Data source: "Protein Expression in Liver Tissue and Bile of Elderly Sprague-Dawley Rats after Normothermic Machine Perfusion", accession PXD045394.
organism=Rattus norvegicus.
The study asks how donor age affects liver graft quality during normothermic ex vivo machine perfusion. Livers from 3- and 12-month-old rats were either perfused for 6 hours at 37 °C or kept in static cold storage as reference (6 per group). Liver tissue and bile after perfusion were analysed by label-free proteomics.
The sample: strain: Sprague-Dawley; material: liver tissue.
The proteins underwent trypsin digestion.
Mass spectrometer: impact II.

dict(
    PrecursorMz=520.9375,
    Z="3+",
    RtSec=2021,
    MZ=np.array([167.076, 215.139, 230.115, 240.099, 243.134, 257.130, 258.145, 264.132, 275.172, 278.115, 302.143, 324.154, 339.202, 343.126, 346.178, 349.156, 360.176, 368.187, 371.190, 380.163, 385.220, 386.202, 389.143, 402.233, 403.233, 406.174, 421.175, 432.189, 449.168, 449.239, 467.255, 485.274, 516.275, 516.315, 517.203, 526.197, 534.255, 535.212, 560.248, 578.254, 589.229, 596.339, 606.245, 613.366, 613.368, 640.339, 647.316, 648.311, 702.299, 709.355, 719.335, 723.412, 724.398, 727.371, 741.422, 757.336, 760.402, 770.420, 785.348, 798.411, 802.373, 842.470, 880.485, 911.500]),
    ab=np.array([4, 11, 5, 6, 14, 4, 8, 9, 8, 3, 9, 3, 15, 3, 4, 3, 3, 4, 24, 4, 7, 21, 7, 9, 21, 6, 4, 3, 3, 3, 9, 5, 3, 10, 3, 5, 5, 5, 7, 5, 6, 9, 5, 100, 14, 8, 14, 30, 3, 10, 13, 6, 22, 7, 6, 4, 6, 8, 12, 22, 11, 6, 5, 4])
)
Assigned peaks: a2 at 215.139, b2 at 243.134, y2-NH3 at 258.145, y2 at 275.172, internal-QPL at 339.202, b3 at 371.190, y3-H2O at 385.220, y3-NH3 at 386.202, y3 at 403.233, internal-QYN at 406.174, internal-EQY at 421.175, y4 at 516.315, b4 at 534.255, internal-EQYN at 535.212, y5-NH3 at 596.339, y5 at 613.368, b6-NH3 at 702.299, b6 at 719.335, y6-NH3 at 724.398, y6 at 741.422, b7-H2O at 802.373, y7 at 842.470
Possible sequences:
  IEQYNATQPLQQK (confident)
Modifications: none; Calculated mass: 1559.7944 Da; Precursor error: -2.4 ppm; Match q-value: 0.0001; Order taken from the database: I1-E2, N5-A6, Q12-K13